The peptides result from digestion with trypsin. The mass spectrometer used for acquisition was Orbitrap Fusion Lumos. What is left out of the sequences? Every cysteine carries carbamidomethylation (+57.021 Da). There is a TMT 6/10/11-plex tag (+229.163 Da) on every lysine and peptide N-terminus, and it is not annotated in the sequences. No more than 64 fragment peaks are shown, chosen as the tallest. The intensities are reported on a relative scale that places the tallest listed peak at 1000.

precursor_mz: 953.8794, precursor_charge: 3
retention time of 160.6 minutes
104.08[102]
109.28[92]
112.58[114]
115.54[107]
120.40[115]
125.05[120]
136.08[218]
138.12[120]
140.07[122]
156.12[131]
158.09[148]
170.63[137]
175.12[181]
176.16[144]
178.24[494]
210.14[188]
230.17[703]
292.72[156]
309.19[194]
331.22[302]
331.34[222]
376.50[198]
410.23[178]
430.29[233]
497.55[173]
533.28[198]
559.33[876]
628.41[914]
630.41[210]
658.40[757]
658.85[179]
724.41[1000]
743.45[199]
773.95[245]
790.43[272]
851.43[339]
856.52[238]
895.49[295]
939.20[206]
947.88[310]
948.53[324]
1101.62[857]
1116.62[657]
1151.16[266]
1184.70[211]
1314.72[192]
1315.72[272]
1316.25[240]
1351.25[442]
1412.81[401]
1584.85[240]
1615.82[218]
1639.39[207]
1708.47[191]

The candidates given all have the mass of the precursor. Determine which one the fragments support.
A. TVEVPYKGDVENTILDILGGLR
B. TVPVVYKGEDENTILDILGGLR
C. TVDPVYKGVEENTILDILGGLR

Selected: A, TVEVPYKGDVENTILDILGGLR.

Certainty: firm, 99%
Explained peaks:
| m/z | ion |
|---|---|
| 136.08 | immonium Y |
| 158.09 | y1-NH3 |
| 175.12 | y1 |
| 230.17 | cleaved tag |
| 331.22 | b1 |
| 430.29 | b2 |
| 559.33 | b3 |
| 628.41 | y6 |
| 630.41 | a4 |
| 658.40 | b4 |
| 724.41 | b9++ |
| 743.45 | y7 |
| 773.95 | b10++ |
| 790.43 | PYKGD internal |
| 856.52 | y8 |
| 895.49 | b12++ |
| 947.88 | precursor-H2O+++ |
| 1101.62 | y18++ |
| 1116.62 | b16++ |
| 1151.16 | y19++ |
| 1184.70 | y11 |
| 1412.81 | y13 |
| 1584.85 | y15 |